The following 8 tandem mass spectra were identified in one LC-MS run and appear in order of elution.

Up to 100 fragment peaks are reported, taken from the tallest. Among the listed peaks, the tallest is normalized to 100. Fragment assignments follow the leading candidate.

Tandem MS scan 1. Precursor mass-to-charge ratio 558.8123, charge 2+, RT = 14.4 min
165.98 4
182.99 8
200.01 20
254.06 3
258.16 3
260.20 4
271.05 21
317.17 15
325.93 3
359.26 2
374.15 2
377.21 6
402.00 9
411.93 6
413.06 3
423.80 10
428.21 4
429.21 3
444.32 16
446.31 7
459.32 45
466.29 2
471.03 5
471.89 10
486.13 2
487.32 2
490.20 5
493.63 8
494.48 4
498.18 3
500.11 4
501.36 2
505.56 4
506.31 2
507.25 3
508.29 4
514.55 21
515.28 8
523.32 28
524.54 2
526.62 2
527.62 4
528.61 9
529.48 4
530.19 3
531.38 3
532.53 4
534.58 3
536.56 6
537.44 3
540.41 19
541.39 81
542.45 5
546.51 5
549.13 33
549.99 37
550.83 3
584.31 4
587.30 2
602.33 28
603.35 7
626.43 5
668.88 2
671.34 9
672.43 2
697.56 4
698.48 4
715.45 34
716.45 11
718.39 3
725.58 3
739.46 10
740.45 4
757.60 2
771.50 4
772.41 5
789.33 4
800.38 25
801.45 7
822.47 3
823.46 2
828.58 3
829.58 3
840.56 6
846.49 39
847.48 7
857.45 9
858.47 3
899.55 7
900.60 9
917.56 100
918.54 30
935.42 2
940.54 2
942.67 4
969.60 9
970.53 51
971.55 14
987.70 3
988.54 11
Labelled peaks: y2 = 260.20, y3 = 317.17, y4 = 446.31, y5 = 602.33, y6 = 715.45, y7 = 846.49, y7^2 = 423.80, y8 = 917.56, y8^2 = 459.32, y9^2 = 523.32, b2 = 200.01, b3 = 271.05, b5 = 515.28, b6 = 671.34, b7 = 800.38, b8 = 857.45, b9 = 970.53, y4-18 = 428.21, y5-18 = 584.31, y8-18 = 899.55, b2-17 = 182.99, b3-17 = 254.06, b5-17 = 498.18, a4 = 374.15, parent-18^2 = 549.99, y5 M+1 = 603.35, b6 M+1 = 672.43, y6 M+1 = 716.45, b7 M+1 = 801.45, y7 M+1 = 847.48, b8 M+1 = 858.47, y8 M+1 = 918.54, b9 M+1 = 971.55
Leading candidate: AQAMIREGLK
Chance of being right: 0.99
Error: -1.8 ppm | Bond coverage: 9 of 9

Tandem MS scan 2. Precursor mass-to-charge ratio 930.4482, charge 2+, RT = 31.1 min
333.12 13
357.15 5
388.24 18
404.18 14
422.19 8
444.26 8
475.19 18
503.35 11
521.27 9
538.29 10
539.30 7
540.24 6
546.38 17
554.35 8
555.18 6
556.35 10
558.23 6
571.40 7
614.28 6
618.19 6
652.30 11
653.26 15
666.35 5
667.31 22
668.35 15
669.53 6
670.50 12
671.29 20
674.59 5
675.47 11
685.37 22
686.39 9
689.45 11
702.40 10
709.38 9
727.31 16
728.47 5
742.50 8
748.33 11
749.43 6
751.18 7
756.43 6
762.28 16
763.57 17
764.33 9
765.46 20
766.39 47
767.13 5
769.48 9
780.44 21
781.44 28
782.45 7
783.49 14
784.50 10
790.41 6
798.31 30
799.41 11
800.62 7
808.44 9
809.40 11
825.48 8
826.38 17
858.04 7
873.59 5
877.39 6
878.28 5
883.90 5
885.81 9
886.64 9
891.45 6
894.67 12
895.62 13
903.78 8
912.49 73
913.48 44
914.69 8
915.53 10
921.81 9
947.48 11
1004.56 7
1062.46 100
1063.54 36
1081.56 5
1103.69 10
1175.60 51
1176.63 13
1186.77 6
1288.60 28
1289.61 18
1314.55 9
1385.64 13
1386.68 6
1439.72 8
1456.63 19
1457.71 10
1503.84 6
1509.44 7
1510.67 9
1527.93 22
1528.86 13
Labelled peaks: y3 = 333.12, y4 = 404.18, y5 = 475.19, y6 = 546.38, y7 = 675.47, y8 = 762.28, y10 = 947.48, y11 = 1062.46, y12 = 1175.60, y13 = 1288.60, y15 = 1503.84, y16^2 = 809.40, b3 = 357.15, b4 = 444.26, b6 = 685.37, b7 = 798.31, b12 = 1314.55, b13 = 1385.64, b14 = 1456.63, b5-18 = 554.35, b6-18 = 667.31, b7-18 = 780.44, b7-17 = 781.44, b10-17 = 1081.56, b14-17 = 1439.72, b15-17 = 1510.67, b6 M+1 = 686.39, b7-17 M+1 = 782.45, b7 M+1 = 799.41, y11 M+1 = 1063.54, y12 M+1 = 1176.63, y13 M+1 = 1289.61, b13 M+1 = 1386.68, b14 M+1 = 1457.71
Leading candidate: EINSQLLN(+0.98)GQSEAAAGKE
Chance of being right: 0.85
Close rivals: EINSQLLNGQ(+0.98)SEAAAGKE [0.15]
The fragments leave the site open.
Error: -4.8 ppm | Bond coverage: 13 of 17

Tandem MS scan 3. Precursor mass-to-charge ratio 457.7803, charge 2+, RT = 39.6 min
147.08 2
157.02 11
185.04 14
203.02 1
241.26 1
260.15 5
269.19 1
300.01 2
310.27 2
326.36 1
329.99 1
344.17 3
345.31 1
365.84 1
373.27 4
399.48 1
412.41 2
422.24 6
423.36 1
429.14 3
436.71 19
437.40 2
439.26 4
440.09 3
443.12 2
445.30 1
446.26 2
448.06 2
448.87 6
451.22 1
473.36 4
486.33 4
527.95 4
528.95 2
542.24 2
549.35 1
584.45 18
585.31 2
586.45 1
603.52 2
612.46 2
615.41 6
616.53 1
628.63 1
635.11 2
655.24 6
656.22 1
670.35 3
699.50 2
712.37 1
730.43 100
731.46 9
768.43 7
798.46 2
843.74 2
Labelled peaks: y2 = 260.15, y3 = 373.27, y4 = 486.33, y5 = 615.41, y6 = 730.43, y7^2 = 422.24, b2 = 185.04, b3 = 300.01, b4 = 429.14, b6 = 655.24, b7 = 768.43, a2 = 157.02, parent-18^2 = 448.87, y5 M+1 = 616.53, b6 M+1 = 656.22, y6 M+1 = 731.46
Leading candidate: ALDQ(+0.98)LILK
Chance of being right: 0.99
Error: -2.6 ppm | Bond coverage: 7 of 7

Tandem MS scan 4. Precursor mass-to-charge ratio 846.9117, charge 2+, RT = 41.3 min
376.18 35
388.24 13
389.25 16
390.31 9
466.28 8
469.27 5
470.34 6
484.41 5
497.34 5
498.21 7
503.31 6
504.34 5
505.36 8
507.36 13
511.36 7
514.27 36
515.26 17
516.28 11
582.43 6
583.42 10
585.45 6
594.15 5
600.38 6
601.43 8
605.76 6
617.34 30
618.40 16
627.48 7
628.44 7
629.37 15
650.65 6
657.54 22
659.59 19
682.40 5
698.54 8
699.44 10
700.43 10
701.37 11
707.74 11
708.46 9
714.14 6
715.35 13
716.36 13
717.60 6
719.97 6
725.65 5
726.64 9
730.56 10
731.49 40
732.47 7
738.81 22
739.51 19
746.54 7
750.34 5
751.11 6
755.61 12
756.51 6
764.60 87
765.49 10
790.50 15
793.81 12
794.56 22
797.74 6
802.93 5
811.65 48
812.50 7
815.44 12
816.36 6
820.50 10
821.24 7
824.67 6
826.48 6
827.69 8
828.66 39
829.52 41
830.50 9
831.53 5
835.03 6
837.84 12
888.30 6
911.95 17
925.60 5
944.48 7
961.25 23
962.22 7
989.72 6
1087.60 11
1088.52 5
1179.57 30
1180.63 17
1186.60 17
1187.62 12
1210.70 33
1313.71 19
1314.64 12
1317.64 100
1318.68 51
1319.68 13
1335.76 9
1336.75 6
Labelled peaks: y3 = 376.18, y4 = 507.36, y11 = 1179.57, y12 = 1335.76, y14^2 = 746.54, b6 = 514.27, b9 = 815.44, b10 = 944.48, b13 = 1186.60, b14 = 1317.64, b16^2 = 764.60, y5-18 = 617.34, b6-17 = 497.34, a7 = 583.42, parent-18^2 = 837.84, b6 M+1 = 515.26, y5-18 M+1 = 618.40, b9 M+1 = 816.36, y11 M+1 = 1180.63, b13 M+1 = 1187.62, b14 M+1 = 1318.68, y12 M+1 = 1336.75
Leading candidate: SGGGVRPGFEGGQMPLF
Chance of being right: 0.99
Error: -0.1 ppm | Bond coverage: 8 of 16

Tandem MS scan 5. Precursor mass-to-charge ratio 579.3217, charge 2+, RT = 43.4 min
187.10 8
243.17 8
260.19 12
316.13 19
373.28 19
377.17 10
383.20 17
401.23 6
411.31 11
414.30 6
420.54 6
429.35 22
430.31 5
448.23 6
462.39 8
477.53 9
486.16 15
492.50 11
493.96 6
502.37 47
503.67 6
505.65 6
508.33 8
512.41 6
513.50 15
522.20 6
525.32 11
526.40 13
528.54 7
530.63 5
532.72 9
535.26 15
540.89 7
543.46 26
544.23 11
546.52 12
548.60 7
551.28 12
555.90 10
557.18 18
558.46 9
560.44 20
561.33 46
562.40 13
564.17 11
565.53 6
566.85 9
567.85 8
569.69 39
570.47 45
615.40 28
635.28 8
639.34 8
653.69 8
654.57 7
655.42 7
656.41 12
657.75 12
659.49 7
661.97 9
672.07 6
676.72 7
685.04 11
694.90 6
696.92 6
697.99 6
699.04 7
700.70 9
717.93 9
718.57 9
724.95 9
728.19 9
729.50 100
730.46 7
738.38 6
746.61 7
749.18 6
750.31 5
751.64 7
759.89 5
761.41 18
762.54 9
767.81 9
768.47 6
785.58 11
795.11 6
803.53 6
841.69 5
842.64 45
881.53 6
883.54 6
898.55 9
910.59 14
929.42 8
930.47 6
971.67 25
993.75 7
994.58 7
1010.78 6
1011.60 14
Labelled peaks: y2 = 260.19, y3 = 373.28, y4 = 502.37, y5 = 615.40, y6 = 729.50, y7 = 842.64, y8 = 971.67, b2 = 187.10, b3 = 316.13, b4 = 429.35, b6 = 656.41, b8 = 898.55, b9 = 1011.60, b4-18 = 411.31, b5-18 = 525.32, b6-17 = 639.34, b7-17 = 768.47, b8-17 = 881.53, b9-17 = 994.58, a4 = 401.23, parent-18^2 = 570.47, b4 M+1 = 430.31, y6 M+1 = 730.46
Leading candidate: ADELNLQ(+0.98)ILK
Chance of being right: 0.99
Error: -4.4 ppm | Bond coverage: 8 of 9

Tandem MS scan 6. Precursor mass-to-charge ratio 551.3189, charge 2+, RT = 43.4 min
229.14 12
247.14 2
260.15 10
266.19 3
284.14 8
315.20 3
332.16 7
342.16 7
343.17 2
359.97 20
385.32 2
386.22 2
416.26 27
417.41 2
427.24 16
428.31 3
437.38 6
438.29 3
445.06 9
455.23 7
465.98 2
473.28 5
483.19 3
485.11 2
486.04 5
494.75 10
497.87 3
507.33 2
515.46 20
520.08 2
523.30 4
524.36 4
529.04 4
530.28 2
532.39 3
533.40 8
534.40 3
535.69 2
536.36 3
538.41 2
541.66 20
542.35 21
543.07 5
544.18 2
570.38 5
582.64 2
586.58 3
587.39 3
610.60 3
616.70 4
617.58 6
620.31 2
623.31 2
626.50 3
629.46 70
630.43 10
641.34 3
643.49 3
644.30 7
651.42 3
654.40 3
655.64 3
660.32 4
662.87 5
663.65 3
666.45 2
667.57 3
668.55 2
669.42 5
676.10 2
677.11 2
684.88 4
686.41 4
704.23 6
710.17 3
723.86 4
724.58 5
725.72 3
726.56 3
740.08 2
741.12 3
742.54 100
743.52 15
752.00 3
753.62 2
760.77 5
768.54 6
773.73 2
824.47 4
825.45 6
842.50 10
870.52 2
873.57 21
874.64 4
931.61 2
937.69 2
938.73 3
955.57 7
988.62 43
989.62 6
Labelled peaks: y2 = 260.15, y4 = 416.26, y5 = 515.46, y6 = 629.46, y7 = 742.54, y8 = 873.57, y9 = 988.62, y9^2 = 494.75, b2 = 229.14, b4 = 473.28, b6 = 686.41, b8 = 842.50, b9 = 955.57, b3-18 = 342.16, b4-18 = 455.23, b5-17 = 570.38, b6-17 = 669.42, b8-18 = 824.47, b8-17 = 825.45, a3 = 332.16, parent-18^2 = 542.35, y4 M+1 = 417.41, y6 M+1 = 630.43, y8 M+1 = 874.64, y9 M+1 = 989.62
Leading candidate: LN(+0.98)MLNVGVIK
Chance of being right: 0.99
Error: -2.8 ppm | Bond coverage: 8 of 9

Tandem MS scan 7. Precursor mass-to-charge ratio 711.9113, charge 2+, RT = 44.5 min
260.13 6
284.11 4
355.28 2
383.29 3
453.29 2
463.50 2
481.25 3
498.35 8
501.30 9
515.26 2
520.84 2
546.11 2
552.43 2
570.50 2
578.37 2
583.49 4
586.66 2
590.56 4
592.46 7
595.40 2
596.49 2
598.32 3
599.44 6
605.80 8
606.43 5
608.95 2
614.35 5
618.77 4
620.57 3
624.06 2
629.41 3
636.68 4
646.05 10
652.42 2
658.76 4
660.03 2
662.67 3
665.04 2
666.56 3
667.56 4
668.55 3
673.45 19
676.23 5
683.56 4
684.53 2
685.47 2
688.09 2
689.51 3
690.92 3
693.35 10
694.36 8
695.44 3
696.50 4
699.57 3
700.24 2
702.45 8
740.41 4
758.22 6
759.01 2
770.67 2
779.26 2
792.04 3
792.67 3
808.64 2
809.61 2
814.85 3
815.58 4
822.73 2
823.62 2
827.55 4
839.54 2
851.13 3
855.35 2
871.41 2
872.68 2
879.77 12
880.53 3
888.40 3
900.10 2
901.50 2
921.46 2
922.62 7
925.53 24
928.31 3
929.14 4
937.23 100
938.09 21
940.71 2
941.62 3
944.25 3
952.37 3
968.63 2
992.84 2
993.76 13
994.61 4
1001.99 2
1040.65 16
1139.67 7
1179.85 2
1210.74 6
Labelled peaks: y5 = 501.30, y6 = 614.35, y9 = 925.53, y10 = 1040.65, y11 = 1139.67, y12 = 1210.74, b4 = 383.29, b5 = 498.35, b6 = 595.40, b8 = 809.61, b9 = 922.62, y7-17 = 696.50, b7-17 = 693.35, a4 = 355.28
Leading candidate: VIAVDPN(+0.98)VIPLGSK
Chance of being right: 0.85
Close rivals: anything else [0.15]
Error: -3.5 ppm | Bond coverage: 7 of 13

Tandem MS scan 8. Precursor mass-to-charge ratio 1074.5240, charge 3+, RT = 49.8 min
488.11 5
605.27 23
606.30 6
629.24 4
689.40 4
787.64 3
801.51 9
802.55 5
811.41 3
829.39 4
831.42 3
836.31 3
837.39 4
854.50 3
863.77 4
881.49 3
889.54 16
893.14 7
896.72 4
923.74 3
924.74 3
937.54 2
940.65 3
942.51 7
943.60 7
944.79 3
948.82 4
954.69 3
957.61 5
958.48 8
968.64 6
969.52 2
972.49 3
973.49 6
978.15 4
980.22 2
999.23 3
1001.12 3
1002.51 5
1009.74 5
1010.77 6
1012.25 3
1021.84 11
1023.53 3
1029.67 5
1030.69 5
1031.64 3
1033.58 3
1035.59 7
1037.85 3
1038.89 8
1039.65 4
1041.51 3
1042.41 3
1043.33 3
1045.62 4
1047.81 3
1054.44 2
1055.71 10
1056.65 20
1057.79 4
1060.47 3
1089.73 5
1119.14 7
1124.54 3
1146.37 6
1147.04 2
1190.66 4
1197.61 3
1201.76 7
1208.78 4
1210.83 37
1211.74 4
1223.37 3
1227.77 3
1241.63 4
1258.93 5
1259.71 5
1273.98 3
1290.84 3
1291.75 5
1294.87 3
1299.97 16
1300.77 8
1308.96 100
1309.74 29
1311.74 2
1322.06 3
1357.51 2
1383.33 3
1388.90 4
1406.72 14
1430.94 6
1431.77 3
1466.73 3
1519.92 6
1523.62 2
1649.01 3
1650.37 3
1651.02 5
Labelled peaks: y6 = 605.27, y8 = 801.51, b22^2 = 1210.83, b24^2 = 1308.96, b24-18^2 or b24-17^2 = 1299.97, y6 M+1 = 606.30, y8 M+1 = 802.55
Leading candidate: ERYEQPHAGGLFSAQLETGGYQPVPFAGDV isolated at M+1
Chance of being right: 0.85
Close rivals: anything else [0.15]
Bond coverage: 2 of 29

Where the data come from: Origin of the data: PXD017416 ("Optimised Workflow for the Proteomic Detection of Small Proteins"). The sample is from Bacillus subtilis subsp. subtilis str. 168. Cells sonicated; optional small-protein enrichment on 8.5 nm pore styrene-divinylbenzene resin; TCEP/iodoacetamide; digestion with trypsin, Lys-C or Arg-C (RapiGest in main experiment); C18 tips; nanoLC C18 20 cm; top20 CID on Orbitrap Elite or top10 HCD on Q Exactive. Sample conditions: strain: 168 trp+; material: cells (intracellular proteins); extract: Lys-C digest; method: LTQ Orbitrap Elite, CID. Protease: trypsin. These are CID spectra. Fragment tolerance: 0.5 m/z.